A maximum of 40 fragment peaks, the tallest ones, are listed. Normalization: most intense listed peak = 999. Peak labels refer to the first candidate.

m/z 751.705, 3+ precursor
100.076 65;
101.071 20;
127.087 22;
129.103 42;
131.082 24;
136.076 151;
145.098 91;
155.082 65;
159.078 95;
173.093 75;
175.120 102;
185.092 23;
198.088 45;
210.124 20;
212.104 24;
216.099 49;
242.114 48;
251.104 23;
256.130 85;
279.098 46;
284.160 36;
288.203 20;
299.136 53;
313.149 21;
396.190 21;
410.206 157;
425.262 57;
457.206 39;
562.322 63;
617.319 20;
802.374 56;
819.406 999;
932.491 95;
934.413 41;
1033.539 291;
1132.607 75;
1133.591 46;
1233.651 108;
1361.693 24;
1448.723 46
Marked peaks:
101.071 → immonium Q
131.082 → TG-28 internal
145.098 → a2
155.082 → b2-18
159.078 → TG internal
173.093 → b2
175.120 → y1
198.088 → SQ-18 internal
216.099 → SQ internal
256.130 → b3-18
288.203 → y2
313.149 → b4-18
410.206 → y6^2+
425.262 → y3
562.322 → y4
802.374 → y6-17
819.406 → y6
932.491 → y7
1033.539 → y8
1132.607 → y9
1233.651 → y10
Assignment: ATTGTGTGSASQTVTIPC[Carbamidomethyl]HHIR - 0.99
PTMs: carbamidomethylation on C18; Elemental formula: C92H153N31O33S; Calculated mass: 2252.0968 Da; Explained intensity: 77%; Cleavages seen: 10 of 21; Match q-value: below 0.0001; Source protein: Woronin body major protein (hex-1, P87252); Residues: 20-41; Observed mass: 2252.093 Da; Residues the ladder does not order: A1-T2, T3-Q12, P17-C18

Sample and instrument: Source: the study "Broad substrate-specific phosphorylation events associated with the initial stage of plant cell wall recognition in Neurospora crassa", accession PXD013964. The sample was prepared from Neurospora crassa. Experimental condition: strain: FGSC 2489; genotype: wild type; medium: Vogel's salts, pre-grown on 2% sucrose; treatment: D-xylose; dose: 2 mM; time: 2 minute. Digestion of the proteins employed trypsin. For these measurements the instrument was Q Exactive.